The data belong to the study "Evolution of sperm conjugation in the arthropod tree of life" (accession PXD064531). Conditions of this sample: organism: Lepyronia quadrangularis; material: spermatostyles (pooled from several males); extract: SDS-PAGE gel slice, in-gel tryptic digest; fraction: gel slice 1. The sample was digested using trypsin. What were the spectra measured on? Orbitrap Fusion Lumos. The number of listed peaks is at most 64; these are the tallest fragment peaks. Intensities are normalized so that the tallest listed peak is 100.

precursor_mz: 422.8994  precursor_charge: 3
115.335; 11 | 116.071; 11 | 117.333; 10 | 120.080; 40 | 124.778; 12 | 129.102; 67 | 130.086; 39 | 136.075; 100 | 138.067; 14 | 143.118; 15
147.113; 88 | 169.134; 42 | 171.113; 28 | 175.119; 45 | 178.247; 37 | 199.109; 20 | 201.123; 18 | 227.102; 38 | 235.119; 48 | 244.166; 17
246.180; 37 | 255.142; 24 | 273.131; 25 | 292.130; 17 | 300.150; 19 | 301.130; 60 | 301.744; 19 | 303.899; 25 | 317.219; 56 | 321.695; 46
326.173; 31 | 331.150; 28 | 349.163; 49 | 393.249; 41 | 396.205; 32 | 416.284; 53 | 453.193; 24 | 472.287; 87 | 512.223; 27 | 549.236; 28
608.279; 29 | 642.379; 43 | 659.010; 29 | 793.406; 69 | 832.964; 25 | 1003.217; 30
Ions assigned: immonium Y at 136.075; y1 at 147.113; y1-H2O at 129.102; y3 at 317.219; y4 at 416.284; b3 at 349.163; y6 2+ at 321.695; y6 at 642.379; y1-NH3 at 130.086; y2 at 246.180; int. PEV at 326.173; b5-NH3 at 608.279; b3-H2O at 331.150; b4 at 512.223
Candidate: NPHYLPEVAVK (confidence 99%)
Mods: none
Precursor mass error: -0.4 ppm
Bonds covered: 7 of 10
Observed mass: 1265.676 Da
Order not fixed by the main ion series: N1-H3, P6-E7